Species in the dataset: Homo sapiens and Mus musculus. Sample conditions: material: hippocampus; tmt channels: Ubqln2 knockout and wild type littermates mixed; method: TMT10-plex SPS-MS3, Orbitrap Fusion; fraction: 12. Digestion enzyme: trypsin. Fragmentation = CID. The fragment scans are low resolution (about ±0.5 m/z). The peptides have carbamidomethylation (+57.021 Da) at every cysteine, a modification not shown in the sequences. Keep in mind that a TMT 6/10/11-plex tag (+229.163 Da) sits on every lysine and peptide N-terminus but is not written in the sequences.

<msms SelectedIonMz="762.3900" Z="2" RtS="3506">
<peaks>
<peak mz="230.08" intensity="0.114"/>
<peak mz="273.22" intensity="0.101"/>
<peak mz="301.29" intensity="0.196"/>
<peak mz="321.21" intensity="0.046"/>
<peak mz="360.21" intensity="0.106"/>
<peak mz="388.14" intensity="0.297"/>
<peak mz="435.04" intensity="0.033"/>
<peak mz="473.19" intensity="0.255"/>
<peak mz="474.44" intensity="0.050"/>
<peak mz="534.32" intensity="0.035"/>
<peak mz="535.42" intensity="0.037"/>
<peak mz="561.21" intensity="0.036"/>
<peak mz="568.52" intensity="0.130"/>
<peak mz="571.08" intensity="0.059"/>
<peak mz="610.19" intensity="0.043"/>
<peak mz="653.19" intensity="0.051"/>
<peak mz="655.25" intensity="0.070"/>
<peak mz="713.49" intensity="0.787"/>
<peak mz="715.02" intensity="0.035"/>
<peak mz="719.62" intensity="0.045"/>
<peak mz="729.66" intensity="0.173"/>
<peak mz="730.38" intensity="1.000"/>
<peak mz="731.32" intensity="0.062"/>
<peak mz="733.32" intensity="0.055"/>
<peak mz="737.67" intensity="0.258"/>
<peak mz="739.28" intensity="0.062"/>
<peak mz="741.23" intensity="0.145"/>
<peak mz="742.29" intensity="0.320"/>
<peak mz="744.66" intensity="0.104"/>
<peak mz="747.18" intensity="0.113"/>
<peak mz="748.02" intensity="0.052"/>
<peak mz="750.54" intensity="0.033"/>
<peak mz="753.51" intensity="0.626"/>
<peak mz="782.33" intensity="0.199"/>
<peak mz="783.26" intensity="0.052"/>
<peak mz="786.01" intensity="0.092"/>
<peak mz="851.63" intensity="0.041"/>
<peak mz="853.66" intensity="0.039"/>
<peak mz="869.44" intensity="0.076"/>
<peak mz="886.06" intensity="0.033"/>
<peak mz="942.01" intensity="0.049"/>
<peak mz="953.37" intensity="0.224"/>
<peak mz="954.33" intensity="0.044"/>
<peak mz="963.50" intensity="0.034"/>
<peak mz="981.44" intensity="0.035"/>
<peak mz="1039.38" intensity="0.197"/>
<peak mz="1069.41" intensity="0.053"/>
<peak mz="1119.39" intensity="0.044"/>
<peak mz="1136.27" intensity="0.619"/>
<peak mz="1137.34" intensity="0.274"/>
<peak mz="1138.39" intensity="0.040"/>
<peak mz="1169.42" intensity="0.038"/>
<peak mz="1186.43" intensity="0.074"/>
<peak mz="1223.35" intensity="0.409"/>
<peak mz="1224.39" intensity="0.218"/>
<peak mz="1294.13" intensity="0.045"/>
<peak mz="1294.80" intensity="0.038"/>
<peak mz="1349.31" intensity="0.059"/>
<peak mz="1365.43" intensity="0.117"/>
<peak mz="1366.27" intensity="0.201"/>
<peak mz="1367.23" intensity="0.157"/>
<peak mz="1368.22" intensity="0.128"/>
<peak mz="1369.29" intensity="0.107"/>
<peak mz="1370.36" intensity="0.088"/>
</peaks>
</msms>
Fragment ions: 655.25 = y5; 742.29 = y6 +S; 1039.38 = y9 +PAE; 1136.27 = y10 +P; 1223.35 = y11 +S; 301.29 = b1 +A; 388.14 = b2 +S; 653.19 = b5 +PPA; 782.33 = b6 +E; 869.44 = b7 +S; 1186.43 = b10 +MSV; 1119.39 = y10-17; 1069.41 = b9-18; 273.22 = a1; 360.21 = a2; 753.51 = precursor-18(2+); 783.26 = b6 M+1; 1137.34 = y10 M+1; 1224.39 = y11 M+1
Best hit: ASPPAESMSVYR [almost certain]
Bond coverage: 7 of 11; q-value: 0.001; Measured neutral mass: 1522.765 Da; Residues whose order the peaks leave open: P4-A5, M8-V10, Y11-R12